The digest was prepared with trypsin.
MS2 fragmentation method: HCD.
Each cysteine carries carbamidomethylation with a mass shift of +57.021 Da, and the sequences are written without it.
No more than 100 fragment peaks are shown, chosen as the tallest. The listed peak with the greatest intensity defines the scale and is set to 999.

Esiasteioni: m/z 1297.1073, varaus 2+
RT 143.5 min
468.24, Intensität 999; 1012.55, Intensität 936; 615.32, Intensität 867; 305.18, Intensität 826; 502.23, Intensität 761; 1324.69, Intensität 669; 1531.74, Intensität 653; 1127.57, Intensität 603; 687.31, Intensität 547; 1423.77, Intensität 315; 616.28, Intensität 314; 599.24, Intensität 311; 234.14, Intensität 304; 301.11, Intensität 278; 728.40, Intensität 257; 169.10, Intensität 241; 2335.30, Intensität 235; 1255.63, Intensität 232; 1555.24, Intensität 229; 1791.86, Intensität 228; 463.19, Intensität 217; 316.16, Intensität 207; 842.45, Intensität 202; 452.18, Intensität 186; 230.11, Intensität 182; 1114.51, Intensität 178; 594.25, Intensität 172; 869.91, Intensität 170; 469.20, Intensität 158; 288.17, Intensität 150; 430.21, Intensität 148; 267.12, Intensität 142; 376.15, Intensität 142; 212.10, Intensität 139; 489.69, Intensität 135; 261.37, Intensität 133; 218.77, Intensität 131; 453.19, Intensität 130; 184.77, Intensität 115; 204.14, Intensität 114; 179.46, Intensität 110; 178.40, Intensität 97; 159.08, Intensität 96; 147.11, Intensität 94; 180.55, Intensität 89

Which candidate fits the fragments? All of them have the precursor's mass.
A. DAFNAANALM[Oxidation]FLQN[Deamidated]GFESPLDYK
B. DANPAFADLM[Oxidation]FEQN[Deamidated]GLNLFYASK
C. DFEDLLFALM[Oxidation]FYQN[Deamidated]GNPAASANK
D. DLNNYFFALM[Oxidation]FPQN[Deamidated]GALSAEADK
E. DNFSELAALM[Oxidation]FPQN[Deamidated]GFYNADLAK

The peptide is DANPAFADLM[Oxidation]FEQN[Deamidated]GLNLFYASK (B).

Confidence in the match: 90%
Ion assignments:
- 147.11: y1
- 234.14: y2
- 305.18: y3
- 468.24: y4
- 615.32: y5
- 728.40: y6
- 842.45: y7
- 1012.55: y9
- 1127.57: y10
- 1255.63: y11
- 1531.74: y13
- 1791.86: y15
- 301.11: b3
- 469.20: b5
- 616.28: b6
- 687.31: b7
- 452.18: b5-NH3
- 599.24: b6-NH3
- 159.08: a2
- 169.10: int(PA)
- 212.10: int(NP)
- 316.16: int(PAF)
- 376.15: int(DLM[Oxidation])
- 502.23: int(PAFAD)